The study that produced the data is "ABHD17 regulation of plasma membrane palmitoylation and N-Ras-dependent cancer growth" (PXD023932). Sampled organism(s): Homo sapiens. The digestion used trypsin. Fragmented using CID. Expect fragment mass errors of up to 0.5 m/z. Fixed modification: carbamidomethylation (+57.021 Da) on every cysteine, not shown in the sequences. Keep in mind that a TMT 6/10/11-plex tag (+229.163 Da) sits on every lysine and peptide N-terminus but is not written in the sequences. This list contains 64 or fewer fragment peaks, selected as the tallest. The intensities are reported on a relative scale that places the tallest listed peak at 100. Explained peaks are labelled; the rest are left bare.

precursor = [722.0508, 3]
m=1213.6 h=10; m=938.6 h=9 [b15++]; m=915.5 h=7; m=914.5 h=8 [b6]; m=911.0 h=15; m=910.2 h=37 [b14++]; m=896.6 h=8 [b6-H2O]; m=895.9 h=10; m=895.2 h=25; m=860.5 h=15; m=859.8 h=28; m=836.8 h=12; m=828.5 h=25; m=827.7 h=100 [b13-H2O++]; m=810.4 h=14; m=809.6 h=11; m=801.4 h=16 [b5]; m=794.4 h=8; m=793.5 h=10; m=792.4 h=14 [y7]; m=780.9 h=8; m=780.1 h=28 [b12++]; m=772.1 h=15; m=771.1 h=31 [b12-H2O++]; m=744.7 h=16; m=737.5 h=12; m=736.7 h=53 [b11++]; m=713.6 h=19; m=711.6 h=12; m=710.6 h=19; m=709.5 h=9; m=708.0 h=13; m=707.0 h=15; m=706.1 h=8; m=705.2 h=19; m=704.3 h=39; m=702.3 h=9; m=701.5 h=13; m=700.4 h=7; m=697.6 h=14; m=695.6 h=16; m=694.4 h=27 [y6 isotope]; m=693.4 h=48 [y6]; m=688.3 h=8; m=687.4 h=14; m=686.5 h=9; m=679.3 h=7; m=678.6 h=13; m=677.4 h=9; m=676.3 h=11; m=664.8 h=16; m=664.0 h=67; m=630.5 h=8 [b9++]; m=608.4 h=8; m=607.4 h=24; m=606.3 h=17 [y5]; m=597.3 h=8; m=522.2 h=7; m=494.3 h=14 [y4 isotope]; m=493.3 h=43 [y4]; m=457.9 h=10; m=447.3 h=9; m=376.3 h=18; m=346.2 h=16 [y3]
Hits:
* ETDLLLDDS(+27.99)LVSIFGNR	35%
* anything else	65%